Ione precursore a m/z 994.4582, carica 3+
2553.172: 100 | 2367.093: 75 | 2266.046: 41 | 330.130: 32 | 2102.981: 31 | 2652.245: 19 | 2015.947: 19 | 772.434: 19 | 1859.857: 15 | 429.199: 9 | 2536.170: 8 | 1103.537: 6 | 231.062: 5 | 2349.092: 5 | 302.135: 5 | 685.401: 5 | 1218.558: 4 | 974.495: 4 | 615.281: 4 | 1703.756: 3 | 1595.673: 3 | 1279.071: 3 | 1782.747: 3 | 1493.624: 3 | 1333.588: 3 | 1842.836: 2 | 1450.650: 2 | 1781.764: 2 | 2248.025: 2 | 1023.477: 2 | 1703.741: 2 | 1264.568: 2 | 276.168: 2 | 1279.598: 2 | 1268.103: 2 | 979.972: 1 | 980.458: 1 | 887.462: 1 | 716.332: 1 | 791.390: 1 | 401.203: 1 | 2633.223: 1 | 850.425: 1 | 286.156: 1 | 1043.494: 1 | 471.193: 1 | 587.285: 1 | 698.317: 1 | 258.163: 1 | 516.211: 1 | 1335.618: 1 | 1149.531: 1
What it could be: {"DDVVWTYSGVRPLC[+57.0215]DDESDSPQAITR": "secure, 99%"}
PTMs: carbamidomethylation on C14 | Chemical formula: C126H193N35O47S | Theoretical neutral mass: 2980.3509 Da | Mass error: +0.6 ppm | Backbone bonds with an ion: 19 of 25 | Neutral mass: 2980.353 Da | Order not shown by the fragments: P12-L13, P21-I24, T25-R26
Fragment assignments: 231.062 b2 | 258.163 internal VW-CO | 276.168 y2 | 286.156 internal VW | 302.135 a3 | 330.130 b3 | 401.203 a4 | 429.199 b4 | 587.285 a5 | 615.281 b5 | 685.401 y6 | 698.317 b6-H2O | 716.332 b6 | 772.434 y7 | 887.462 y8 | 974.495 y9 | 979.972 y17 2+ | 1103.537 y10 | 1218.558 y11 | 1333.588 y12 | 1493.624 y13 | 1703.756 y15 | 1842.836 y16-NH3 | 1859.857 y16 | 2015.947 y18 | 2102.981 y19 | 2248.025 y20-H2O | 2266.046 y20 | 2349.092 y21-H2O | 2367.093 y21 | 2536.170 y22-NH3 | 2553.172 y22 | 2652.245 y23

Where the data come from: Species sampled: Enterobacter cloacae. The sample: strain: ATCC 23355; material: cell lysate; extract: streptavidin enrichment of click-labelled proteins. Proteins were cut into peptides with trypsin. The instrument used was Q Exactive Plus. Fragment peaks have been charge-reduced to 1+ wherever their charge could be determined.